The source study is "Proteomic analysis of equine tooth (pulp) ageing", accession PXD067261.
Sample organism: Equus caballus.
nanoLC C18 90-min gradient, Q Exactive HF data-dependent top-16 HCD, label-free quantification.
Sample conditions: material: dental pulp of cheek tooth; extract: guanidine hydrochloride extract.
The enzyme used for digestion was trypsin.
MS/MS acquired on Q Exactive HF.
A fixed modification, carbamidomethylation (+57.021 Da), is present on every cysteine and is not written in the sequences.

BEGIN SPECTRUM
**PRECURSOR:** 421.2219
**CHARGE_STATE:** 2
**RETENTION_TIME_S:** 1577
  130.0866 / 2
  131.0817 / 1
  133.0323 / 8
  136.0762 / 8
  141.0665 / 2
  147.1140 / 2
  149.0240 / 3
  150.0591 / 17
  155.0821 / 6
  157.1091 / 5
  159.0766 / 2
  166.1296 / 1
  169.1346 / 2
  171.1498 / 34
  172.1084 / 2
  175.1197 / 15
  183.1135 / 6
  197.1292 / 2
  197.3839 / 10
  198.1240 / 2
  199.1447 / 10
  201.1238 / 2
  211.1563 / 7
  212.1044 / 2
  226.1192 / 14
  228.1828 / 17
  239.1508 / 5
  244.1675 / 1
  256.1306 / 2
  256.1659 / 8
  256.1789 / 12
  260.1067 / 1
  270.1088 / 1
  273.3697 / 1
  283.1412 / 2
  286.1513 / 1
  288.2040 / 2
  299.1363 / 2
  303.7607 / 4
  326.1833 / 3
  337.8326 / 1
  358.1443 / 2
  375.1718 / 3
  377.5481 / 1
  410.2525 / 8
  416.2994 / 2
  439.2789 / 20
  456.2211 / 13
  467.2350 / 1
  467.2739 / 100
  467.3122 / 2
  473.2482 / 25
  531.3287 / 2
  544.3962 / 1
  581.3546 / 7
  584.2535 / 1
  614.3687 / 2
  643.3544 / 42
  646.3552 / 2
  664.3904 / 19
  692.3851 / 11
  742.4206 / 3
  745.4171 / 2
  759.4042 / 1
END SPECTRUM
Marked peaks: 150.0591 [y1 +M], 375.1718 [y3 +PQ], 256.1789 [b2 +RV], 410.2525 [b4 +PG], 467.2739 [b5 +G], 692.3851 [b7 +PQ], 260.1067 [y2-H2O], 358.1443 [y3-NH3], 239.1508 [b2-NH3], 228.1828 [a2], 439.2789 [a5], 664.3904 [a7], 212.1044 [int PGG], 283.1412 [int GPQ]
Proposed sequence: RVPGGPQM
Match confidence: good
Close rivals: none
Calculated mass: 840.4276 Da; Mass error: +1.9 ppm; Explained intensity: 44%; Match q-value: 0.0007; Protein match: Methanethiol oxidase (SELENBP1, F7CI32); Species: Equus caballus; Termini: one end was not made by the enzyme